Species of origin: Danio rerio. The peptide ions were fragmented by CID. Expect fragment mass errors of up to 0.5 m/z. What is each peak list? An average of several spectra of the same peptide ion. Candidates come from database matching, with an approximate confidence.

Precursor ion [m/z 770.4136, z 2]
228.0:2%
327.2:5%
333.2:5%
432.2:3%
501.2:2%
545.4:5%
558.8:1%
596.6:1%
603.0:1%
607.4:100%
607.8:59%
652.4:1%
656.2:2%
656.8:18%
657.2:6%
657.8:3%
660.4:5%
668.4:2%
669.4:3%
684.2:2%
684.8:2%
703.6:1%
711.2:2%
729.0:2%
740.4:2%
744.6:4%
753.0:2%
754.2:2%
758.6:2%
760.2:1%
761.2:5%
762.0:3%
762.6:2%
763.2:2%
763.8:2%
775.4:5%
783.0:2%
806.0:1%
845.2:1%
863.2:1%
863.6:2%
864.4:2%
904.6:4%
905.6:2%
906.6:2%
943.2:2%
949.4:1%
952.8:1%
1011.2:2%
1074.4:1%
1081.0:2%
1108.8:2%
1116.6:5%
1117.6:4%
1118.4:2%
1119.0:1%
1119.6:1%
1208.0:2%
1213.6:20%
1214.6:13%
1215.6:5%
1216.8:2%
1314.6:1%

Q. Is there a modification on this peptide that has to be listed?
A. None to report.

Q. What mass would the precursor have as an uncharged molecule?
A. That works out to 1538.813 Da: (m/z − 1.00728) × 2.

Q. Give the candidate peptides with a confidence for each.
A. INVPPDMLDIVSAR
Assignment confidence: 99%

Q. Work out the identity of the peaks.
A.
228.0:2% [?]
327.2:5% [b3+]
333.2:5% [y3+]
432.2:3% [y4+]
501.2:2% [?]
545.4:5% [y5+]
558.8:1% [?]
596.6:1% [?]
603.0:1% [?]
607.4:100% [y11++]
607.8:59% [?]
652.4:1% [?]
656.2:2% [?]
656.8:18% [y12++]
657.2:6% [?]
657.8:3% [?]
660.4:5% [y6+]
668.4:2% [?]
669.4:3% [?]
684.2:2% [?]
684.8:2% [?]
703.6:1% [?]
711.2:2% [?]
729.0:2% [?]
740.4:2% [?]
744.6:4% [?]
753.0:2% [?]
754.2:2% [?]
758.6:2% [?]
760.2:1% [?]
761.2:5% [?]
762.0:3% [?]
762.6:2% [?]
763.2:2% [?]
763.8:2% [?]
775.4:5% [?]
783.0:2% [?]
806.0:1% [?]
845.2:1% [?]
863.2:1% [?]
863.6:2% [?]
864.4:2% [?]
904.6:4% [y8+]
905.6:2% [y8+ M+1]
906.6:2% [?]
943.2:2% [?]
949.4:1% [?]
952.8:1% [?]
1011.2:2% [?]
1074.4:1% [?]
1081.0:2% [?]
1108.8:2% [?]
1116.6:5% [y10+]
1117.6:4% [y10+ M+1]
1118.4:2% [?]
1119.0:1% [?]
1119.6:1% [?]
1208.0:2% [?]
1213.6:20% [y11+]
1214.6:13% [y11+ M+1]
1215.6:5% [?]
1216.8:2% [?]
1314.6:1% [?]